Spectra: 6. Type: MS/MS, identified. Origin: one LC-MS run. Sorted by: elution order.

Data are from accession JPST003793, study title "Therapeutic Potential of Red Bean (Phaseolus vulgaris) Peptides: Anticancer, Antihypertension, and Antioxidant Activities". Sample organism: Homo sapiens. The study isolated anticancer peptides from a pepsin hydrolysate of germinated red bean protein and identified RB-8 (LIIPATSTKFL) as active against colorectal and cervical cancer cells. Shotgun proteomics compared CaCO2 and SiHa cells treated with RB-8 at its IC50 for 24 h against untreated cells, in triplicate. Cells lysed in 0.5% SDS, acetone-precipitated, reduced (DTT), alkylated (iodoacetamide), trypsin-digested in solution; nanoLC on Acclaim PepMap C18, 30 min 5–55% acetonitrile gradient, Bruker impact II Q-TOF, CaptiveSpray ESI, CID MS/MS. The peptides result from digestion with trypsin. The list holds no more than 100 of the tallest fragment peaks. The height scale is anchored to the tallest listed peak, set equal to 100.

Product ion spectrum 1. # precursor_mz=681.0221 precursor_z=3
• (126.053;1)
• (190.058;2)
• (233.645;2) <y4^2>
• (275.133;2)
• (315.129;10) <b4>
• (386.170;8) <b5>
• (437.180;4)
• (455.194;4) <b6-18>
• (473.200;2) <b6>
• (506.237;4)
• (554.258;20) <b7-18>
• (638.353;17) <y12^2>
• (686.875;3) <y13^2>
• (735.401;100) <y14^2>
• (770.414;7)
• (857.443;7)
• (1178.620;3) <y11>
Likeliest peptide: [+42.0106]-SAGGASVPPPPNPAVSFPPPR (90%)

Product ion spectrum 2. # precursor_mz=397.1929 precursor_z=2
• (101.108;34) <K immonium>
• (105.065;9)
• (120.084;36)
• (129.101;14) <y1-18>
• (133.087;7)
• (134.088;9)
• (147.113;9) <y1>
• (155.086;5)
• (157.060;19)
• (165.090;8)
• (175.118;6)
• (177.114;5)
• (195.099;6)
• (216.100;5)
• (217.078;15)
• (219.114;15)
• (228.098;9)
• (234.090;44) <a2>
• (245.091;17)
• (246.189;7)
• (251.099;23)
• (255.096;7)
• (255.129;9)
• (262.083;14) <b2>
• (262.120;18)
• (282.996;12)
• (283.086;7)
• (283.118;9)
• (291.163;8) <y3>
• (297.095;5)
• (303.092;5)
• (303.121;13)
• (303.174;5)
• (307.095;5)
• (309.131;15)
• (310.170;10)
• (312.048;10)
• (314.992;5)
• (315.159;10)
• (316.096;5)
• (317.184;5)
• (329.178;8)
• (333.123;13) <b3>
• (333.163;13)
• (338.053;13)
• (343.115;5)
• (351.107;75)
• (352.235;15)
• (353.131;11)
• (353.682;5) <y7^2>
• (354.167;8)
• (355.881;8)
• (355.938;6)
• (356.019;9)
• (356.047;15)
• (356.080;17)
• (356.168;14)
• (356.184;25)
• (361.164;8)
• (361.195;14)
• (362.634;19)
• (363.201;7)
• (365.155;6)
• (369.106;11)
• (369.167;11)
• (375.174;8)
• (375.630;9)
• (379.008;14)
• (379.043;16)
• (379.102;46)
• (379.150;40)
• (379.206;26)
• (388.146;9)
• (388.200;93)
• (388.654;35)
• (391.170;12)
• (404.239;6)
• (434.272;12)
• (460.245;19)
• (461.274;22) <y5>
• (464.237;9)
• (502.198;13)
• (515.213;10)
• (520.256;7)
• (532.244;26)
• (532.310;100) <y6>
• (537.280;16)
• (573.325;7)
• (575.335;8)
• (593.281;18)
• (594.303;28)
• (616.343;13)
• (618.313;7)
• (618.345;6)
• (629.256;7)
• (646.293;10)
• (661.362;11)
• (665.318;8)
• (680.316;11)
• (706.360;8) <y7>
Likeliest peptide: SC[+71.0371]AGISGK (90%)

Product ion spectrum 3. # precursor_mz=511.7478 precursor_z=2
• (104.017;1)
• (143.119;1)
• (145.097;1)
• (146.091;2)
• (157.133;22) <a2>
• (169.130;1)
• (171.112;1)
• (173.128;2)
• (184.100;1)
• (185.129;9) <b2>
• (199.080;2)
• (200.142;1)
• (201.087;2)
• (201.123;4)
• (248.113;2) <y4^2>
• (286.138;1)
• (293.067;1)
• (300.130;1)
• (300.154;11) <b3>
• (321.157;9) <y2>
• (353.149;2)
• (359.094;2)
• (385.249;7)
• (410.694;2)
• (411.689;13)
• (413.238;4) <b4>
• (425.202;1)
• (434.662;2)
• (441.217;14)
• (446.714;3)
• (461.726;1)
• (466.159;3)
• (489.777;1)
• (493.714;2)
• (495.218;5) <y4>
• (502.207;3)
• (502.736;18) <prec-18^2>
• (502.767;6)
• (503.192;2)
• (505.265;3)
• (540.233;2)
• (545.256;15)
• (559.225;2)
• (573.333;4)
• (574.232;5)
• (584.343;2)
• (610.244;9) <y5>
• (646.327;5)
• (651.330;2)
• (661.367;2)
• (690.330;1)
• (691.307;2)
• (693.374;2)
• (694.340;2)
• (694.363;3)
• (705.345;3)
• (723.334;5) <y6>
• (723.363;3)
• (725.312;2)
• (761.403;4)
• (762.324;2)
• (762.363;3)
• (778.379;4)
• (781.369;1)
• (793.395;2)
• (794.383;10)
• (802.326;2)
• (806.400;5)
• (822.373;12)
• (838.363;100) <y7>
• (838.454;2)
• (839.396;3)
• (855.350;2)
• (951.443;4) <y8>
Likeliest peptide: ALDLDSSC[+71.0371]K (90%)

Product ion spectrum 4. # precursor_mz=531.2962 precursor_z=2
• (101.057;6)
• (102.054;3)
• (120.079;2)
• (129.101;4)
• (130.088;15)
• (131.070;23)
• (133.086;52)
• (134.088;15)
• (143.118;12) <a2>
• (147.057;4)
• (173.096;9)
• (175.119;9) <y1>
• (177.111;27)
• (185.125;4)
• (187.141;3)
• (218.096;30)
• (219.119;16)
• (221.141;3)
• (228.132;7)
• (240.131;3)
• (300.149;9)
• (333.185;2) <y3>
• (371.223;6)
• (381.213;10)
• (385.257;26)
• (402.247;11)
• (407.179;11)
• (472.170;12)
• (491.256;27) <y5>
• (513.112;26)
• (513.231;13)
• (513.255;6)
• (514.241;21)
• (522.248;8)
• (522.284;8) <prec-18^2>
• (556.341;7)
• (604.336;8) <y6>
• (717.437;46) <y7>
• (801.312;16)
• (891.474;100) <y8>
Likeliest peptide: AVC[+71.0371]LLTGASR (90%)

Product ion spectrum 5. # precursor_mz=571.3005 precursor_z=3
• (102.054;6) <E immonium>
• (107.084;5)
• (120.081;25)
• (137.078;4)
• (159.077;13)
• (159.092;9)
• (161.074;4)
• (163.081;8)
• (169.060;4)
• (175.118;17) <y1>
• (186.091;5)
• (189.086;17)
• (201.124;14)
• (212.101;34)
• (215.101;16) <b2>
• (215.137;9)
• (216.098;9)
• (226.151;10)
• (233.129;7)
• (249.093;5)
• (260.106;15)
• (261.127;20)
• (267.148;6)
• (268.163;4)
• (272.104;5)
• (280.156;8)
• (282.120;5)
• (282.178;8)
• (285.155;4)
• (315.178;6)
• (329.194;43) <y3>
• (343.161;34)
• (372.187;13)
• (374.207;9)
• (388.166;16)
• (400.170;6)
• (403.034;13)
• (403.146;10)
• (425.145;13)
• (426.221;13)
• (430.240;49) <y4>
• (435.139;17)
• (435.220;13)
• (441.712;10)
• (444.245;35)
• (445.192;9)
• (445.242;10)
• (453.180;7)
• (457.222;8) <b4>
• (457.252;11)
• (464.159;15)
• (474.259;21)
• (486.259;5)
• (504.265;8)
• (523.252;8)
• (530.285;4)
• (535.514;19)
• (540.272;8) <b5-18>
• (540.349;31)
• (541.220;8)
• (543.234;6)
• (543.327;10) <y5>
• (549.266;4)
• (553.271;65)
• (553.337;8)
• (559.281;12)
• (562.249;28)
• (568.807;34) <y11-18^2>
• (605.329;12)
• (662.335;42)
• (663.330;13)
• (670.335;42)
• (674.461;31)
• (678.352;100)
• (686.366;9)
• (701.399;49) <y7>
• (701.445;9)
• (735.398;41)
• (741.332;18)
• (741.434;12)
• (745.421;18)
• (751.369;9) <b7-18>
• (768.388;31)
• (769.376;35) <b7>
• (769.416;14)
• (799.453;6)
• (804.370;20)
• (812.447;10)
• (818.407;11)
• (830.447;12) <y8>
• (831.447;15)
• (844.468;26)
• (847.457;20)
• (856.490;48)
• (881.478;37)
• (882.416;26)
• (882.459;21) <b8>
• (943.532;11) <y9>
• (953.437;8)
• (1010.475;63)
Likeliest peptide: VDIETPNLEGTLTGPR (95%)

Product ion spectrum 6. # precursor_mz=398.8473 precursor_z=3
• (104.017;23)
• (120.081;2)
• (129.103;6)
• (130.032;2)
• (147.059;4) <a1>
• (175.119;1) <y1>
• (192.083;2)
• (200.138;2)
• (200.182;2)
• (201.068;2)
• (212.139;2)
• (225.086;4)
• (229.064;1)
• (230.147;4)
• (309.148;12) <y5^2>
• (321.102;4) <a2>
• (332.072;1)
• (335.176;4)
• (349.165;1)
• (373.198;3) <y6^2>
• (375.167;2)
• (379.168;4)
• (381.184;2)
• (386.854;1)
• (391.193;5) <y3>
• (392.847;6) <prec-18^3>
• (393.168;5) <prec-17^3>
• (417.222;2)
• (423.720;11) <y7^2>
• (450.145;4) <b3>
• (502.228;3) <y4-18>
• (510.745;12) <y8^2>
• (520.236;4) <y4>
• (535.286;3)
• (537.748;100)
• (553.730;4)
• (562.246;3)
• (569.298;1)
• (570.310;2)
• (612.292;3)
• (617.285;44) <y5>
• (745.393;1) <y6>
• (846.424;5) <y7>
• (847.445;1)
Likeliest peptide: C[+71.0371]C[+71.0371]TKPESER (90%)